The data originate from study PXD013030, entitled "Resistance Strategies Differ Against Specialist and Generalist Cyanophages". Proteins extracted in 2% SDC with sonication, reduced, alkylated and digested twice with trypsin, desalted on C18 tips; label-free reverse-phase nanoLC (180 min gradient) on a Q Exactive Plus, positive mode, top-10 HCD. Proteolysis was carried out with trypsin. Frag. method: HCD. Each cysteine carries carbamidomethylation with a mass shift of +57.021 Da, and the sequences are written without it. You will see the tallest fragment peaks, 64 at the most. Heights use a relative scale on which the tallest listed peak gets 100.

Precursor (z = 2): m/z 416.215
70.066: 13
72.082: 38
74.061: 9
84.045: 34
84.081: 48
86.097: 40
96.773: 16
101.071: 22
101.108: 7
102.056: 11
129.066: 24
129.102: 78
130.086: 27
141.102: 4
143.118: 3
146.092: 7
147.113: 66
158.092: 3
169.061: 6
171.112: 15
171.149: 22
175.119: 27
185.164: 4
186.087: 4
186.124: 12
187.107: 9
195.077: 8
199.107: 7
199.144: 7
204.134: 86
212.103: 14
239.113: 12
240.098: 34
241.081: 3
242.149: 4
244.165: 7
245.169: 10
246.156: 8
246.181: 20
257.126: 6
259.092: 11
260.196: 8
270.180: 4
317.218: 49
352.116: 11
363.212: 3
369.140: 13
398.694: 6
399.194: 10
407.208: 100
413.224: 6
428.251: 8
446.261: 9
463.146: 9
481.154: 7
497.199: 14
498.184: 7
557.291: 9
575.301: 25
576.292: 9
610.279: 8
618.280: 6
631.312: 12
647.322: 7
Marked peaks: 147.113 y(1) | 204.134 y(2) | 317.218 y(3) | 446.261 y(4) | 575.301 y(5) | 257.126 b(2) | 129.102 y(1)-H2O | 130.086 y(1)-NH3 | 186.124 y(2)-H2O | 187.107 y(2)-NH3 | 428.251 y(4)-H2O | 557.291 y(5)-H2O | 239.113 b(2)-H2O | 240.098 b(2)-NH3 | 369.140 b(3)-NH3 | 497.199 b(4)-H2O | 498.184 b(4)-NH3 | 610.279 b(5)-H2O | 101.071 a(1) | 407.208 prec-H2O(2+) | 143.118 LG-CO internal | 171.112 LG internal | 241.081 EE-H2O internal | 259.092 EE internal | 84.045 imm(E-H2O) | 84.081 imm(K-NH3) | 86.097 imm(L/I) | 101.108 imm(K) | 102.056 imm(E)
Sequences that fit:
* QQEELGK [99%]
PTMs: none | Theoretical neutral mass: 830.4134 Da | Bonds covered: 5 of 6 | Neutral mass: 830.415 Da